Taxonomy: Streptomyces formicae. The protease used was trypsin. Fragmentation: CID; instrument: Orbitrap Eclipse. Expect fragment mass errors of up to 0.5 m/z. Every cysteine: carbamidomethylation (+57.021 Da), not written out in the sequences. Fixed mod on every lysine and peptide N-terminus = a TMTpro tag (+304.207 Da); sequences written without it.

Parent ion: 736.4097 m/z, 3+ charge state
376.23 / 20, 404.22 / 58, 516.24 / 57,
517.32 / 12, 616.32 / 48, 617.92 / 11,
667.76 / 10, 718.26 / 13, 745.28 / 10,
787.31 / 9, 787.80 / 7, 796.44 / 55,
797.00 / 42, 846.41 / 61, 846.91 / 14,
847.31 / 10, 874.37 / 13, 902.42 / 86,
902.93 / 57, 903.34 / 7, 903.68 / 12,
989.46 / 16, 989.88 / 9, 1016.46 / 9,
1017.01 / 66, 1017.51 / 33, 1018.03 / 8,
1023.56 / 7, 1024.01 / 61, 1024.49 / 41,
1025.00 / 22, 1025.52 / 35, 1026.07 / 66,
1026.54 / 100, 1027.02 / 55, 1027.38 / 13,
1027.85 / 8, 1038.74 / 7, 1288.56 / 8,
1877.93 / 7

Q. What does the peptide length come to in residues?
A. The peptide has 15 residues.

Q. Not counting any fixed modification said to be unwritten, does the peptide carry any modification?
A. No modifications to list.

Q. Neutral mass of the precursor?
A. 2206.207 Da. Working: subtract the proton mass 1.00728 from the m/z, then multiply by 3.

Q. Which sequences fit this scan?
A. VPDEGKVEGGDLLDR
Match confidence: 0.99

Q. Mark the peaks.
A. 376.23 a1; 404.22 b1; 516.24 y4; 517.32 y4 iso1; 616.32 b3; 617.92 b6^2+; 667.76 b7^2+; 745.28 y7 or b4; 787.31 y12-H2O^2+; 796.44 y12^2+; 846.41 b11^2+; 874.37 y8; 902.42 y14^2+; 1017.01 b14^2+

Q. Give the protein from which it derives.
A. Amino acid ABC transporter, periplasmic amino acid-binding protein (KY5_2972, A0A291Q865), residues 41 to 55.